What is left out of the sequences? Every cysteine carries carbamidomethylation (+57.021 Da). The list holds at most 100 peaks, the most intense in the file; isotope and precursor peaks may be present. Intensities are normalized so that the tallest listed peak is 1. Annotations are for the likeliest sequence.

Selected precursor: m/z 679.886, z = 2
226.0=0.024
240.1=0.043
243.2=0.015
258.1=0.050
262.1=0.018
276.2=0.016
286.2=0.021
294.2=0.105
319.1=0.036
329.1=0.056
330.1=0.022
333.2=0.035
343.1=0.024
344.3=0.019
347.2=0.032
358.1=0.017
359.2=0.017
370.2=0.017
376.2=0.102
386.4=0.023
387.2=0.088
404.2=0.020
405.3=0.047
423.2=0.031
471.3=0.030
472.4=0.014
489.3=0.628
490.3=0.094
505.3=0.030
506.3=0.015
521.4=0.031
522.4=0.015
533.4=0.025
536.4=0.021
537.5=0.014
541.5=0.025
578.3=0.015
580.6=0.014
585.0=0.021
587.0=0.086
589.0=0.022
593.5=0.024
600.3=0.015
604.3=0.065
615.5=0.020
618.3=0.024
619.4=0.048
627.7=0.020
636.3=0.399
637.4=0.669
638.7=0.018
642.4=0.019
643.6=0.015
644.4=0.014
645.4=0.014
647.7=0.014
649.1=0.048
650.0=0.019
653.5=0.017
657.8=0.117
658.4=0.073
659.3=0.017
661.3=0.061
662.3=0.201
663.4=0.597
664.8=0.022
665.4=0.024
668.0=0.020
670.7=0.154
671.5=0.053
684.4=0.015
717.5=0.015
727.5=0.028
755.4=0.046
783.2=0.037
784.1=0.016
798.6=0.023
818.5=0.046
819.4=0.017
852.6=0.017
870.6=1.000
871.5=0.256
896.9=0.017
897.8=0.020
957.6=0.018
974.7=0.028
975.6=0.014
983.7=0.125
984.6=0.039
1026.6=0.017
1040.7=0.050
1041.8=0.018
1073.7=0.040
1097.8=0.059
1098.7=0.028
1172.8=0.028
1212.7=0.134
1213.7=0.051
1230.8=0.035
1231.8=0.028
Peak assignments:
y3+ 319.1
y4+ 376.2
y5+ 489.3
y6+ 604.3
y8+ 818.5
y9+ 974.7
y10+ 1073.7
y11+ 1172.8
y11++ 587.0
y12++ 636.3
b3+ 286.2
b5+ 541.5
b7+ 755.4
b8+ 870.6
b9+ 983.7
b10+ 1040.7
b11+ 1097.8
b12+ 1212.7
y5-H2O+ 471.3
a7+ 727.5
precursor-H2O++ 670.7
y5+ isotope 490.3
y8+ isotope 819.4
b8+ isotope 871.5
y9+ isotope 975.6
b9+ isotope 984.6
b10+ isotope 1041.8
b11+ isotope 1098.7
b12+ isotope 1213.7
Candidates, best first:
- SVVVRTLDIGGDK [firm, 99%]
Mods: none | Formula: C58H103N17O20 | From protein: Phosphoenolpyruvate-protein phosphotransferase (ptsI, P08838) | Residues: 328-340 | Protein's organism: Bacillus subtilis | Precursor neutral mass: 1357.757 Da | Stretches of unproven order: T6-L7

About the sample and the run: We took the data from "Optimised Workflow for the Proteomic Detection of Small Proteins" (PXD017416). The sample comes from Bacillus subtilis subsp. subtilis str. 168. Conditions of this sample: strain: 168 trp+; material: cells; extract: Lys-C digest; method: LTQ Orbitrap Elite, CID. Precursors were fragmented using CID. Fragment masses are of low resolution, good to about 0.5 m/z.